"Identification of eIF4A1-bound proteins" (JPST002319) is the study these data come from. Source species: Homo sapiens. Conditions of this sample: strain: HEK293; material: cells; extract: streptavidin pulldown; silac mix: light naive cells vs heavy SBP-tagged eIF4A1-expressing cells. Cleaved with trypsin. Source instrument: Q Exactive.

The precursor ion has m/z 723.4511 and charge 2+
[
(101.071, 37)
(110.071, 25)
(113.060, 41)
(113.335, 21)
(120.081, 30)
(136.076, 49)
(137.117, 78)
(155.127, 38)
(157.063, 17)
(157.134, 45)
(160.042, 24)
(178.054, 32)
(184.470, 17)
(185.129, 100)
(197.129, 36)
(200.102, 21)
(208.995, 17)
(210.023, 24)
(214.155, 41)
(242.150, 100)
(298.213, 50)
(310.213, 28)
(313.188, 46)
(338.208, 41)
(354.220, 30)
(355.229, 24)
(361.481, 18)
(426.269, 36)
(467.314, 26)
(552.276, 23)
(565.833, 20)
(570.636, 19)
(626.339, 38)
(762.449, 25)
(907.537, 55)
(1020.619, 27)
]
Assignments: {"y1": 155.127, "y4": 354.220, "y5": 467.314, "y10": 907.537, "y11": 1020.619, "b2": 185.129, "b3": 298.213, "b4": 426.269, "y1-H2O": 137.117, "y8-NH3": 762.449, "a2": 157.134, "int GAA": 200.102, "int LGA": 242.150, "int AIQ": 313.188, "immonium Q": 101.071}
Hits:
#1 LAIQLGAQALLGAAK[Label:13C(6)15N(2)] - 0.99
Molecular formula: C59[13C]6H116N16[15N]2O18
Monoisotopic mass: 1444.8857 Da
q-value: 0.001
Stretches of unproven order: L1-A2, G6-L10, G12-A14